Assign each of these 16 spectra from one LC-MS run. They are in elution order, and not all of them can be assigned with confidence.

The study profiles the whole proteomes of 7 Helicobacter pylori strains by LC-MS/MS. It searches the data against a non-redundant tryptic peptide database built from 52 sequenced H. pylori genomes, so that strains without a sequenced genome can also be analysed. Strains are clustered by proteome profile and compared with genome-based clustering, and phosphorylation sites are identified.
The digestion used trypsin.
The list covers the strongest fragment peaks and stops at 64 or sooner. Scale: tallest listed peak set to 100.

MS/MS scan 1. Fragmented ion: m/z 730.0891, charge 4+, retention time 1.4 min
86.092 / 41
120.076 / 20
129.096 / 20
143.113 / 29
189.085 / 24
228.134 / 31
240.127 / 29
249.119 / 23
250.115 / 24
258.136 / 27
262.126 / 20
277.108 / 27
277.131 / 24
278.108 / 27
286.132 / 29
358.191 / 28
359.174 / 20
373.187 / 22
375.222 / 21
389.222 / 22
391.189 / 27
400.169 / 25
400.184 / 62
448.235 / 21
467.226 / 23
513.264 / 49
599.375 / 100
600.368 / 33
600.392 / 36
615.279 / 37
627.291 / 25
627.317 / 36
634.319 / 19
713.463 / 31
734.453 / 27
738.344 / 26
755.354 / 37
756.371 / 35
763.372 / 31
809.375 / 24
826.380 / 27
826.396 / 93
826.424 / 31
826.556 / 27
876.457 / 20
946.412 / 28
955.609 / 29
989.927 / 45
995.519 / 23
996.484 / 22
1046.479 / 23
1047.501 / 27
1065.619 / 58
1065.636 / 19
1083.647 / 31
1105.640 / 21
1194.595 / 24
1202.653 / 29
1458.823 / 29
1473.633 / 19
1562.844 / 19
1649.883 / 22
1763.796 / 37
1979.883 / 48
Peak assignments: 826.396 b7, 400.184 b3, 513.264 b4, 989.927 y17²⁺, 755.354 b6, 627.317 b5, 763.372 y6, 286.132 b2, 143.113 a1, 946.412 y16²⁺, 358.191 y3-NH3, 1047.501 y9, 258.136 a2, 738.344 b6-NH3, 809.375 b7-NH3, 1194.595 y10, 1046.479 y18²⁺, 373.187 y6-H2O²⁺, 375.222 y3, 876.457 y7, 1473.633 y12-H2O, 634.319 y5
Proposed sequence: [Carbamidomethyl]-IDNLNQALSEAEAC[Carbamidomethyl]HFGNLEQMIDK (prob. 65%) or ID[Carbamidomethyl]NLNQALSEAEAC[Carbamidomethyl]HFGNLEQMIDK (prob. 10%)
The site of the modification is ambiguous.
Neutral mass: 2916.327 Da

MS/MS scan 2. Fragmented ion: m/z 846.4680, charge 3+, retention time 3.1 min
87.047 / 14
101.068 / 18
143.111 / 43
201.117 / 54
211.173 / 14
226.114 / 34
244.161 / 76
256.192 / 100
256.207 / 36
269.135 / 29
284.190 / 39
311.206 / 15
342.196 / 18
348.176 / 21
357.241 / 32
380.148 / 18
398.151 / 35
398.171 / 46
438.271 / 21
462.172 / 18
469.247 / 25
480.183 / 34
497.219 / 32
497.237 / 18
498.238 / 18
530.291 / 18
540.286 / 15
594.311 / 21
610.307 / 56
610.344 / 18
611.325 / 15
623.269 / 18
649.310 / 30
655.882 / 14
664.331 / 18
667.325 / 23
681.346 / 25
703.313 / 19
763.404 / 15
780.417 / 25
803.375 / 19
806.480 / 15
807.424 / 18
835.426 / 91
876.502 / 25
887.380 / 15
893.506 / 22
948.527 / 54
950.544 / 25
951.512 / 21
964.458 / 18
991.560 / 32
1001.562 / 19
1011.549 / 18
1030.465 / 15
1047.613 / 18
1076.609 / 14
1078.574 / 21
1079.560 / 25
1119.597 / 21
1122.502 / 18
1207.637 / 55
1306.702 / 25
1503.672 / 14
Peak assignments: 244.161 y2, 1207.637 y11, 398.171 int PGNE, 284.190 b2, 256.207 a2, 226.114 int GPA, 357.241 y3, 991.560 y9, 876.502 y8, 1079.560 y10 isotope, 1306.702 y12, 681.346 b6, 780.417 b7, 950.544 b9, 893.506 b8, 438.271 b4, 1078.574 y10, 664.331 b6-NH3, 342.196 int EVI, 497.237 int PGNEV, 1047.613 b10, 763.404 b7-NH3
Proposed sequence: [Carbamidomethyl]-LLPGNEVIGPAIVESDATTFVIPK (prob. 65%)
Neutral mass: 2536.382 Da

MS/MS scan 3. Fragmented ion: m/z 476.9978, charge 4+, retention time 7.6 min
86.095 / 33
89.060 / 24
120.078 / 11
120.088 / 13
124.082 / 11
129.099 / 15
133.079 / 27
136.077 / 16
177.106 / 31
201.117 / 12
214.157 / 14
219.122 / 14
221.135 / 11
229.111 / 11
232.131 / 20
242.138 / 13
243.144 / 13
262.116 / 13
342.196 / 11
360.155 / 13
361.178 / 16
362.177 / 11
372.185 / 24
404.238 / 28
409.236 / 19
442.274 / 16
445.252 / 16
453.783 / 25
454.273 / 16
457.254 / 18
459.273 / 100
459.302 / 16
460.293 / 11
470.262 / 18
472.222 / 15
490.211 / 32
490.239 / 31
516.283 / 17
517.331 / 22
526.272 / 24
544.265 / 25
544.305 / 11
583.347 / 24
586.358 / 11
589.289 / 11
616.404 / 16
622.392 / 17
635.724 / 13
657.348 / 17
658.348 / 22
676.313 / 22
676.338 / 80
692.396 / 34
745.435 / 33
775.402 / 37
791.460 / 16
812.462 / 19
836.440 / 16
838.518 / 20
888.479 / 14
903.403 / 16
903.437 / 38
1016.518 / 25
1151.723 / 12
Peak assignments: 676.338 y6, 903.437 b8, 775.402 y7, 86.095 L/I immonium, 490.239 y4, 177.106 b3-NH3²⁺, 1016.518 b9, 544.265 b5, 526.272 b5-H2O, 658.348 b12²⁺, 232.131 y2, 457.254 b4, 657.348 b6, 516.283 a5, 361.178 y3, 472.222 y4-H2O, 888.479 y8, 360.155 int LMD, 120.078 b2-NH3²⁺, 342.196 int DLL, 589.289 y5
Proposed sequence: RVNSSLMDLLVSVEEGR selected as M+1 (prob. 99%)
Matched intensity: 38%
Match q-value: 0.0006
Taxon: Helicobacter pylori
Neutral mass: 1903.962 Da (M+1 peak)

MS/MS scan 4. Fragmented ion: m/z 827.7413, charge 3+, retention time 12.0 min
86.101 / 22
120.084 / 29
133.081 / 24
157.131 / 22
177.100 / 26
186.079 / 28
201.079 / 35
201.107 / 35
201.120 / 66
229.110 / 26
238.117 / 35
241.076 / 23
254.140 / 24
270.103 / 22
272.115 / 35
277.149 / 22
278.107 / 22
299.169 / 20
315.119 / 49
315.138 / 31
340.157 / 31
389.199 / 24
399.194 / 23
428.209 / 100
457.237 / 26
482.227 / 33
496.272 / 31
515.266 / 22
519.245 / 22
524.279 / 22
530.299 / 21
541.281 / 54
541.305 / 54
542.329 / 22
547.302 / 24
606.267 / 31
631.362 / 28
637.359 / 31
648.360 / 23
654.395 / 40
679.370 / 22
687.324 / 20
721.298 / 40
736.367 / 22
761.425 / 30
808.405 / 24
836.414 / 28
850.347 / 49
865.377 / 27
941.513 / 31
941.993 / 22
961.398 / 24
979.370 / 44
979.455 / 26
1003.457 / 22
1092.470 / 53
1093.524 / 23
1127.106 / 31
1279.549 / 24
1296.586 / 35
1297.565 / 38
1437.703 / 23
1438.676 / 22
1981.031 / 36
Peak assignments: 428.209 b4, 541.305 b5, 1092.470 y9, 850.347 y7, 979.370 y8, 721.298 y6, 654.395 b6, 1296.586 y11, 315.138 b3, 606.267 y5, 120.084 F immonium, 1279.549 y11-NH3, 961.398 y8-H2O, 519.245 y4
Proposed sequence: [Carbamidomethyl]-GAEILIYPSAIGFLEEDSNEEK (prob. 60%) or GAE[Carbamidomethyl]ILIYPSAIGFLEEDSNEEK (prob. 10%)
The site of the modification is ambiguous.
Neutral mass: 2480.202 Da

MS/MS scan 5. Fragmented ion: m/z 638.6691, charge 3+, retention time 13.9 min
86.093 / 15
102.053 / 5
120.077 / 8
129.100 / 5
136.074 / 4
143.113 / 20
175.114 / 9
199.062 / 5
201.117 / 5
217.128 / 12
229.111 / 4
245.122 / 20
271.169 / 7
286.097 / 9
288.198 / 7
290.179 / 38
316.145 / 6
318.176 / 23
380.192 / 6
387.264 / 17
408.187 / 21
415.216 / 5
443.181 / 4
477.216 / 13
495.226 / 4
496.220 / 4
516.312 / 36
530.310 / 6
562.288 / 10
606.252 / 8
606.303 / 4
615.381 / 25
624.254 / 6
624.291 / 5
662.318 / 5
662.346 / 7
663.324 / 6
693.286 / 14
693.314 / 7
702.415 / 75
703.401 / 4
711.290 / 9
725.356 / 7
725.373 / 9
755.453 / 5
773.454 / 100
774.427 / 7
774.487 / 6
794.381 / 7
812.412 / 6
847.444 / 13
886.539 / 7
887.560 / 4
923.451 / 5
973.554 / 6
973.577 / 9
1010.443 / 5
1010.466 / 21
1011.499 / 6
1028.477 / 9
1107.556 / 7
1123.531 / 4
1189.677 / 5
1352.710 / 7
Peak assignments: 773.454 y7, 702.415 y6, 290.179 a2, 516.312 y4, 615.381 y5, 318.176 b2, 408.187 int PFY, 1010.466 b8-H2O, 143.113 a1, 387.264 y3, 562.288 b4, 711.290 int PFYSES, 725.373 b5, 175.114 y1, 973.577 y9, 1028.477 b8, 271.169 y2-NH3, 794.381 b6-H2O, 886.539 y8, 288.198 y2, 1352.710 y12, 812.412 b6, 755.453 y7-H2O, 1189.677 y11, 102.053 E immonium, 923.451 b7-H2O, 415.216 int SVEV, 1123.531 b9-H2O, 495.226 int PFYS, 136.074 Y immonium
Proposed sequence: [Carbamidomethyl]-IFPFYSESLASVEVLR (prob. 65%)
Neutral mass: 1912.985 Da

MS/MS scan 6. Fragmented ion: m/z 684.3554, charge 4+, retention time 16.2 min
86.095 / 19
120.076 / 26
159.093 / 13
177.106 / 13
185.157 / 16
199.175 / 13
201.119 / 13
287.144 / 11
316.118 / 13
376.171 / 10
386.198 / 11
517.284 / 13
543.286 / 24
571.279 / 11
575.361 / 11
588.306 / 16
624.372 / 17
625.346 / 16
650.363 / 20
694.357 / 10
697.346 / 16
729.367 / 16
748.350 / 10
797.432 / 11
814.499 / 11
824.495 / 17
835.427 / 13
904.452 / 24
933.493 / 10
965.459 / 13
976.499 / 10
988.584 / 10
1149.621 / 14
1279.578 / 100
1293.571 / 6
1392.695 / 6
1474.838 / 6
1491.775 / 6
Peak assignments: 1279.578 y11, 650.363 y5, 86.095 L/I immonium, 199.175 a2, 316.118 int GEE, 835.427 y7, 814.499 b7, 797.432 b7-NH3, 1392.695 y12, 1491.775 y13
Proposed sequence: IILNVNFIGEEVLGEEEANARFEK selected as M+1 (prob. 40%) or IILNVNFIGEEVLGEEEAN[Deamidated]ARFEK (prob. 40%)
The 1 Da shift has two readings: isotope or deamidation.
Neutral mass: 2733.392 Da (M+1 peak)

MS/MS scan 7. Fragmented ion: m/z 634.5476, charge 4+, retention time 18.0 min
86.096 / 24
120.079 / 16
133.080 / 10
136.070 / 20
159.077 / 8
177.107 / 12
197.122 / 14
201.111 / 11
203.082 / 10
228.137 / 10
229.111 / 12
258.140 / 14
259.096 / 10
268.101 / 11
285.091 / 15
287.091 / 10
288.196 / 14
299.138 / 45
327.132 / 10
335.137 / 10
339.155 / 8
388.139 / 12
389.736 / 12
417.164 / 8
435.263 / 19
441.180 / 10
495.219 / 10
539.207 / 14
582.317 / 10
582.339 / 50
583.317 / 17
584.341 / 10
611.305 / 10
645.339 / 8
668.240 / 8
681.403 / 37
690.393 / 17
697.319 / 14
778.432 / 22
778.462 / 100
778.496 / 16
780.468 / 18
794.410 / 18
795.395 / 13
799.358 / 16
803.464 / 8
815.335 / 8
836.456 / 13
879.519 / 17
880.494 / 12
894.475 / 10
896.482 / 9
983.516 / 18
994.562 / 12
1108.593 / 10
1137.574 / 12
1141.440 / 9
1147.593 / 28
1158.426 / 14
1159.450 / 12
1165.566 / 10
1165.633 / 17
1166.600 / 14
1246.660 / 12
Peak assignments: 778.462 y6, 582.339 y4, 299.138 a2, 681.403 y5, 1147.593 y10-H2O, 86.096 L/I immonium, 435.263 y3, 879.519 y7, 1165.633 y10, 583.317 y10²⁺, 120.079 F immonium, 1158.426 b9, 288.196 y2, 539.207 b4-H2O, 994.562 y8, 1246.660 y11-H2O, 389.736 y6²⁺, 1108.593 y9, 259.096 int EE, 327.132 b2, 1141.440 b9-NH3, 668.240 b5-H2O, 417.164 int TEEG
Proposed sequence: YYTEEGNWDLVGNN[Deamidated]TPVFFIR (prob. 60%) or YYTEEGNWDLVGN[Deamidated]NTPVFFIR (prob. 30%)
The site of the modification is ambiguous.
Taxon: Helicobacter pylori
Neutral mass: 2534.161 Da

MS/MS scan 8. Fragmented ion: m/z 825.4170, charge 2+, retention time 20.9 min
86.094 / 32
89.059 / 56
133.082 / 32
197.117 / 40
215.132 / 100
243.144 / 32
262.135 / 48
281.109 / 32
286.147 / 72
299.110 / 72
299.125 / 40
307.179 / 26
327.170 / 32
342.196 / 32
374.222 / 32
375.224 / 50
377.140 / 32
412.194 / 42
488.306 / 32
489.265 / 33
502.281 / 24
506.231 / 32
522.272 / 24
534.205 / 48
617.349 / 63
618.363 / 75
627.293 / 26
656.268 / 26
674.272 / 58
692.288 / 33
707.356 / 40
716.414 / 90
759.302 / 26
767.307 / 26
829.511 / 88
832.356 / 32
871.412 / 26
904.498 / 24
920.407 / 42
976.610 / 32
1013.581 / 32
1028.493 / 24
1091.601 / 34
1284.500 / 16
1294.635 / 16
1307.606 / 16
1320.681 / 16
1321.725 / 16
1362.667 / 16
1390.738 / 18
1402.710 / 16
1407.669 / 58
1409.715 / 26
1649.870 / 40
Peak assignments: 215.132 a2, 716.414 y6, 829.511 y7, 617.349 y5, 1407.669 y12, 674.272 b6, 375.224 y3, 262.135 y2, 1091.601 y9, 489.265 int FLVE, 86.094 L/I immonium, 377.140 int NDF, 488.306 y4, 976.610 y8, 656.268 b6-H2O, 1320.681 y11
Proposed sequence: EISN[Deamidated]NDFLVEILDK (prob. 75%) or EISNN[Deamidated]DFLVEILDK (prob. 20%)
The site of the modification is ambiguous.
Neutral mass: 1648.819 Da

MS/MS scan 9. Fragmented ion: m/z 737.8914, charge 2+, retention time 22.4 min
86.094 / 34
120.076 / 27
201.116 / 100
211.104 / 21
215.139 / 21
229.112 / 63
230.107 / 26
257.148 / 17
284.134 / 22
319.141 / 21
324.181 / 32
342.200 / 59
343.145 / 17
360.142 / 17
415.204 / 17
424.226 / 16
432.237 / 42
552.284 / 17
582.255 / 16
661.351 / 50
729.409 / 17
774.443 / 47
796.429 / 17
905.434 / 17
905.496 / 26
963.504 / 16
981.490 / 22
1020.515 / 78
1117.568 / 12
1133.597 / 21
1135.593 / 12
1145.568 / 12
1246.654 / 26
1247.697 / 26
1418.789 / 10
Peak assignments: 201.116 a2, 1020.515 y8, 229.112 b2, 342.200 b3, 661.351 y5, 774.443 y6, 432.237 y3, 86.094 L/I immonium, 324.181 b3-H2O, 905.496 y7, 1246.654 y10, 211.104 b2-H2O, 1133.597 y9, 215.139 int LT, 552.284 b5-H2O, 729.409 parent-NH3²⁺, 415.204 y3-NH3, 796.429 b7-H2O
Proposed sequence: EVLLDMLTQLD[Carbamidomethyl]K (prob. 35%) or EVILDMLTQLD[Carbamidomethyl]K (prob. 35%)
Mass alone cannot separate the I and L versions.
Neutral mass: 1473.768 Da

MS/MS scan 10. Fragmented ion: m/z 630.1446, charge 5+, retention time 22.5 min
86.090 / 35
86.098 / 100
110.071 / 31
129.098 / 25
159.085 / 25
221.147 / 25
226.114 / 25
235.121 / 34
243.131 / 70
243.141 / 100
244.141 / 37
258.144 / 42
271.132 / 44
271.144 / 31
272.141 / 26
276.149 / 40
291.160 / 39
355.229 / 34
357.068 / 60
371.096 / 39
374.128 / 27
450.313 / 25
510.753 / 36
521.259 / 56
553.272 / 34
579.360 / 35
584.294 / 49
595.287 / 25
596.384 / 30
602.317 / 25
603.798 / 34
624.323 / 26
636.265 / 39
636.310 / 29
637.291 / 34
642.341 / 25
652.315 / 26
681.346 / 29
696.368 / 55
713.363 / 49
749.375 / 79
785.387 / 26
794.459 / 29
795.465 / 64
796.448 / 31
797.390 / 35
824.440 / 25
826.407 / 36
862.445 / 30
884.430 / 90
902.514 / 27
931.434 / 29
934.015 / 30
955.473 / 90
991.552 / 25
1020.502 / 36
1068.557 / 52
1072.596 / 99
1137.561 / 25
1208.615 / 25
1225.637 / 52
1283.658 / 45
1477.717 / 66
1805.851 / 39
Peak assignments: 86.098 L/I immonium, 1072.596 y10, 749.375 y7, 795.465 b7, 521.259 y5, 258.144 int LGS, 291.160 y3, 636.265 y6, 579.360 b5-NH3, 355.229 b3, 110.071 H immonium, 862.445 y8, 596.384 b5, 374.128 int GSND, 129.098 y1-H2O, 450.313 b4-H2O
Proposed sequence: QILIQQALGSNDPIVYAHLPIILDETSGK (prob. 45%) or QILIQEALGSNNPIVYAHLPIILDETSGK (prob. 40%)
Different peptides fit this precursor.
Neutral mass: 3145.687 Da

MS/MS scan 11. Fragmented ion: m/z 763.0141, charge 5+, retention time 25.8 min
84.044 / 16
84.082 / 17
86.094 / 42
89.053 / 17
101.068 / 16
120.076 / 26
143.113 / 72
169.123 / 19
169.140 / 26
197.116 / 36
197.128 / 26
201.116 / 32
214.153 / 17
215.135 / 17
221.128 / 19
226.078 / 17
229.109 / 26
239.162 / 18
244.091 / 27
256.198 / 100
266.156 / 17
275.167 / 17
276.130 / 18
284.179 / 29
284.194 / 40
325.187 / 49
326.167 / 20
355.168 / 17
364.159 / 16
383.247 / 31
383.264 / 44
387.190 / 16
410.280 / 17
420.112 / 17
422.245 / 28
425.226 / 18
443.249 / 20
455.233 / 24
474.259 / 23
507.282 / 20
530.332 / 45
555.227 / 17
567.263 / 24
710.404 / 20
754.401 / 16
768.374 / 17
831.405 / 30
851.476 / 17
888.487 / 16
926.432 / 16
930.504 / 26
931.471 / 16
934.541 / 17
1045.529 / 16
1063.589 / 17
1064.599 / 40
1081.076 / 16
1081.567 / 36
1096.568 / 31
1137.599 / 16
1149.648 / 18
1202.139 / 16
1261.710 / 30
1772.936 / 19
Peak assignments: 256.198 a2, 143.113 a1, 325.187 int PVQ, 530.332 b4, 383.264 b3, 86.094 L/I immonium, 284.194 b2, 1081.567 y19²⁺ isotope, 1096.568 b9-H2O, 422.245 y3, 930.504 y16²⁺, 1772.936 y15, 84.082 K-NH3 immonium, 275.167 y2, 851.476 y14²⁺, 768.374 int PEHKFE, 934.541 y8, 1063.589 y9, 84.044 E-H2O immonium, 1045.529 y9-H2O, 101.068 Q immonium, 364.159 int PEH, 1081.076 y19²⁺, 1137.599 y20²⁺
Proposed sequence: [Carbamidomethyl]-LIVFLNENNVPVQLTSISAPEHKFEGLTQIFQK (prob. 40%)
Neutral mass: 3810.034 Da

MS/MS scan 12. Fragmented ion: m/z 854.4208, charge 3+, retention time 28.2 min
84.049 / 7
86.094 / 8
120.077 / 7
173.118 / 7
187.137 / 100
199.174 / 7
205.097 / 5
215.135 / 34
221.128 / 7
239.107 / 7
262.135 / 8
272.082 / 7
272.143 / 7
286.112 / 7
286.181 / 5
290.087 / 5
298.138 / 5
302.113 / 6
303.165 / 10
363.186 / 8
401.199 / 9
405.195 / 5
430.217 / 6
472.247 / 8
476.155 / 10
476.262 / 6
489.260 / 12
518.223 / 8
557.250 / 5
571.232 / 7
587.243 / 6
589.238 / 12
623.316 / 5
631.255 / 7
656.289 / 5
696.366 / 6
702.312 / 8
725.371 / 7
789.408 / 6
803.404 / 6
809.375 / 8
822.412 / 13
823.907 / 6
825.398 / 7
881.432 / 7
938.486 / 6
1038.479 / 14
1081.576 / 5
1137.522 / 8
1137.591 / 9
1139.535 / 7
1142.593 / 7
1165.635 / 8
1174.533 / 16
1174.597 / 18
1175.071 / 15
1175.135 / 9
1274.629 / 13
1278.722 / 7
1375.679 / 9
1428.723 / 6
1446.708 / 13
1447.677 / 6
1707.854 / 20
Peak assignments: 187.137 a2, 215.135 b2, 822.412 y15²⁺, 489.260 y4, 401.199 b4, 86.094 L/I immonium, 472.247 y4-NH3, 1137.522 y21²⁺, 262.135 y2, 803.404 b8, 557.250 b6-H2O, 286.181 b3
Proposed sequence: TLADSSDILNIATHVSETAMNLDK selected as M+2 (prob. 60%) or TLADSSDILNIATHVNGTTM[Oxidation]NLDK selected as M+1 (prob. 15%) or TLADSSDILN[Deamidated]IATHVSETAMNLDK selected as M+1 (prob. 5%)
Neutral mass: 2560.241 Da (M+2 peak)

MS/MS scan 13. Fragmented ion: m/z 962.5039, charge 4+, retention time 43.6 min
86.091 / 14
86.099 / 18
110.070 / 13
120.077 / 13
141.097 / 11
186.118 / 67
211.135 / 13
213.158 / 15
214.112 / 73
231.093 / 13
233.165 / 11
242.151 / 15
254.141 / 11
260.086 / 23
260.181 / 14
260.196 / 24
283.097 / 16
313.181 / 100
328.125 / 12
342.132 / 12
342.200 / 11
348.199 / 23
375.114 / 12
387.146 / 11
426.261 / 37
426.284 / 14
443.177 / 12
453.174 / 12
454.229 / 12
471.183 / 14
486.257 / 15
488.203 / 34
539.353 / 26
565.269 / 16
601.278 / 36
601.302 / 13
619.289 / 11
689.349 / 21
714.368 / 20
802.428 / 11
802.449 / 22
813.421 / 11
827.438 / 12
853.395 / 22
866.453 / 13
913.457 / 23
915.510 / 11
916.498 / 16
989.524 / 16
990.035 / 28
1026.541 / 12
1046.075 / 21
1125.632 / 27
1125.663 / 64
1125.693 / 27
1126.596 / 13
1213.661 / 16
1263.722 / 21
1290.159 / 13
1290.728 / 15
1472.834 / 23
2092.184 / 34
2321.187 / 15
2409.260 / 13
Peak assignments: 313.181 b3, 214.112 b2, 186.118 a2, 426.261 b4, 601.278 y5-H2O, 539.353 b5, 260.196 y2, 348.199 int PIH, 913.457 b9, 260.086 int DSG, 86.099 L/I immonium, 2321.187 y20, 110.070 H immonium, 1290.159 y23²⁺, 1026.541 b10, 375.114 int DSGD, 342.132 int DEP, 619.289 y5, 342.200 int LID
Proposed sequence: NVVLIDSGDLLQGNSAELFNDEPIHPLVRAEN[Deamidated]DLK selected as M+1 (prob. 30%) or NVVLIDSGDLLQGNSAELFNDEPIHPLVRAENDLK selected as M+2 (prob. 25%) or NVVLIDSGDLLQGN[Deamidated]SAELFNDEPIHPLVRAENDLK selected as M+1 (prob. 10%) or NVVLIDSGDLLQGNSAELFN[Deamidated]DEPIHPLVRAENDLK selected as M+1 (prob. 10%)
The 1 Da shift has two readings: isotope or deamidation.
Neutral mass: 3845.986 Da (M+1 peak)

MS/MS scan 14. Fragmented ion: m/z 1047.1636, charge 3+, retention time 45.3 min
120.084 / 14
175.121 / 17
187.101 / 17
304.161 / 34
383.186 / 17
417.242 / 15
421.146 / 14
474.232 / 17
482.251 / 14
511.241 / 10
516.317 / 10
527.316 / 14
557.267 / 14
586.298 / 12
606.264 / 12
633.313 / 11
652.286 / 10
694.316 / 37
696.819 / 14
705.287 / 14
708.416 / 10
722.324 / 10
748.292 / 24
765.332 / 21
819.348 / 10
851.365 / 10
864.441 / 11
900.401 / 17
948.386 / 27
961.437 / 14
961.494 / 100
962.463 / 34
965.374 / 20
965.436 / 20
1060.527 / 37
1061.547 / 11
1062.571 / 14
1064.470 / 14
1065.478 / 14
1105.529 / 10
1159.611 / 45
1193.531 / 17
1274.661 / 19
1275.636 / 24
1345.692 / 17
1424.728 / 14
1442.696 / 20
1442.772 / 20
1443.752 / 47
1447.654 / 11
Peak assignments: 961.494 y9, 1159.611 y11, 694.316 y6, 1060.527 y10, 948.386 b8-NH3, 748.292 b6-NH3, 765.332 b6, 965.436 y19-NH3²⁺, 965.374 b8, 1442.696 y14, 1274.661 y12, 1345.692 y13, 175.121 y1, 474.232 y4, 1193.531 b10, 1424.728 y14-H2O, 120.084 F immonium, 1064.470 b9, 1065.478 b9 isotope, 1061.547 y10 isotope, 864.441 y8, 819.348 b7-NH3, 722.324 int PENYFA
Proposed sequence: NPENYFAEVEQAAFSPAN[Deamidated]VVPGIGYSPDR (prob. 90%) or NPENYFAEVEQAAFSPANVVPGIGYSPDR selected as M+1 (prob. 5%)
The 1 Da shift has two readings: isotope or deamidation.
Error: +3.8 ppm
Matched intensity: 55%
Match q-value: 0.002
Taxon: Helicobacter pylori
Neutral mass: 3138.469 Da

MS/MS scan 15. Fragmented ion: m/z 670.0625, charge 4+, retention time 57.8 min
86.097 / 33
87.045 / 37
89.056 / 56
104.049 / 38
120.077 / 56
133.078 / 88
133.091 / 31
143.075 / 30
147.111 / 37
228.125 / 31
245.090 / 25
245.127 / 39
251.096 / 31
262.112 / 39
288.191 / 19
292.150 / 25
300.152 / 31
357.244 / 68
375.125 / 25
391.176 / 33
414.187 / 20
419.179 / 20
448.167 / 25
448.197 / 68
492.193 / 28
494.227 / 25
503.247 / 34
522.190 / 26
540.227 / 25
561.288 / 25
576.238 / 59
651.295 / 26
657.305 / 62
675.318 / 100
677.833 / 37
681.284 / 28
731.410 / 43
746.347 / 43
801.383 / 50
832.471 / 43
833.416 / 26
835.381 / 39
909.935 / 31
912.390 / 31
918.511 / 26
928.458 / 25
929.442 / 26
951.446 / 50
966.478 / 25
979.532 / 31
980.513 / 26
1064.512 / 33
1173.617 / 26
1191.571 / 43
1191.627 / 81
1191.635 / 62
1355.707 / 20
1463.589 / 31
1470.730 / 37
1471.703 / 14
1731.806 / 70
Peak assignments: 675.318 b7, 1191.627 y10, 1731.806 y14, 357.244 y3, 448.197 b5, 657.305 b7-H2O, 576.238 b6, 746.347 b8, 832.471 y7, 147.111 y1, 677.833 y11²⁺, 86.097 L/I immonium, 909.935 y15²⁺, 979.532 y8, 228.125 y4-NH3²⁺, 929.442 b10-NH3, 1173.617 y10-H2O, 928.458 b10-H2O, 966.478 y16²⁺
Proposed sequence: N[Deamidated]GFGAQVALSMMDYPDFGFRDPLK (prob. 90%)
Error: -5.4 ppm
Matched intensity: 39%
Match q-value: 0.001
Taxon: Helicobacter pylori
Neutral mass: 2676.221 Da

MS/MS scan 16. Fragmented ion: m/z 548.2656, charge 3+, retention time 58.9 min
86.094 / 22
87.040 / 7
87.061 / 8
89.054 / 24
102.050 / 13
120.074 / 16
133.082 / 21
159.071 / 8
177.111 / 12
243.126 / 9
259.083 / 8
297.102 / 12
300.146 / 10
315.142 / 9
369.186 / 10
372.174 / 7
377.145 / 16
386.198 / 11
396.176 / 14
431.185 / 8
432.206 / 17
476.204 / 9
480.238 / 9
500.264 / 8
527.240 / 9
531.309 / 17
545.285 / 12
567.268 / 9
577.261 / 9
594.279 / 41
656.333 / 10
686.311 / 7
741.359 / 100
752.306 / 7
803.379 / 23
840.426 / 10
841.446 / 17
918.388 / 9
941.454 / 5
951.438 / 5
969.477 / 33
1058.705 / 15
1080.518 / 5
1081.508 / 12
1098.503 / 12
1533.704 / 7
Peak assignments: 741.359 y6, 594.279 y5, 969.477 y8, 803.379 b8, 86.094 L/I immonium, 432.206 b5, 377.145 int FND, 1081.508 y9-NH3, 1098.503 y9, 545.285 b6, 656.333 b7-H2O, 840.426 y7, 315.142 b4-H2O, 476.204 int VFND, 480.238 y4, 577.261 y5-NH3, 159.071 b2, 372.174 int IEE, 951.438 y8-H2O, 1080.518 y9-H2O
Proposed sequence: SASSVIEEVFNDFAK (prob. 99%)
Error: -8.3 ppm
Matched intensity: 56%
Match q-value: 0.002
Neutral mass: 1641.775 Da